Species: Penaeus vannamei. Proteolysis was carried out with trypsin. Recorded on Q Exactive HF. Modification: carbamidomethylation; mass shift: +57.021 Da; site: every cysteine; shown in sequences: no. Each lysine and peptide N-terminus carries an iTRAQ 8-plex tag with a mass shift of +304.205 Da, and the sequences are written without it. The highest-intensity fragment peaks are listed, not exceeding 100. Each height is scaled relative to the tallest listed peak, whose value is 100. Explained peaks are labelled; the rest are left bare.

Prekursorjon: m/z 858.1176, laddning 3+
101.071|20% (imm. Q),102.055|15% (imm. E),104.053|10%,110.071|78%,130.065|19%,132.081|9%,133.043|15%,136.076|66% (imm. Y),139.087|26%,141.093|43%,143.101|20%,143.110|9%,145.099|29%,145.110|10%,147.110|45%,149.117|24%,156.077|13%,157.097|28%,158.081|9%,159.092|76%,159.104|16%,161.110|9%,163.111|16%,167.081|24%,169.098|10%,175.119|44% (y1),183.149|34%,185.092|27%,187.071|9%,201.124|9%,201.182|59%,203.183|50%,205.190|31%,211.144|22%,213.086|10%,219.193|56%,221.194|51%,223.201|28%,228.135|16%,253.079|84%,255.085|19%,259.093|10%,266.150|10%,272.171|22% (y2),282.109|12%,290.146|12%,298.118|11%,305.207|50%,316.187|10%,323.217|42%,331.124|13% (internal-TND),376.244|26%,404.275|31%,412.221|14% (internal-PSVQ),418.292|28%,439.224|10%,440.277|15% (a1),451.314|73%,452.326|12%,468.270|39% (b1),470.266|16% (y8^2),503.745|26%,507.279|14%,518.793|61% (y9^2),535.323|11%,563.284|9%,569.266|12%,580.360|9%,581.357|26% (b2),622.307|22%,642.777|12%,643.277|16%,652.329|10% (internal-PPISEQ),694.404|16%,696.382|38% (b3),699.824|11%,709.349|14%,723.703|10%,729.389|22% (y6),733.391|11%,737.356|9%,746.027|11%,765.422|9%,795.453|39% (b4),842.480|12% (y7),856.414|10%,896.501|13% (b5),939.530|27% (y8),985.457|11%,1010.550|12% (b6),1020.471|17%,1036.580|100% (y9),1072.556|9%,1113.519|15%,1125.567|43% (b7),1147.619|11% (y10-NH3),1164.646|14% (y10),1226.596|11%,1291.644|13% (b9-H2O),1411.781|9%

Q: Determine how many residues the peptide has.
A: Peptide length = 20 residues.

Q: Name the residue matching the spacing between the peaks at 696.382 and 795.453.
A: A gap of 99.071 fits valine (V), residue mass 99.068.

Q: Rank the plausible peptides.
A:
1. YIDVTNDPSVQPPISEQIPR (prob. 99%)

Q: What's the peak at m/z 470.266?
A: The m/z 470.266 peak is y8^2, meaning the last 8 residues (PISEQIPR), charge 2+.

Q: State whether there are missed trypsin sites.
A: None.

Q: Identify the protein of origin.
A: Putative cadherin-23-like (C7M84_004532, A0A3R7QF57), residues 332 to 351.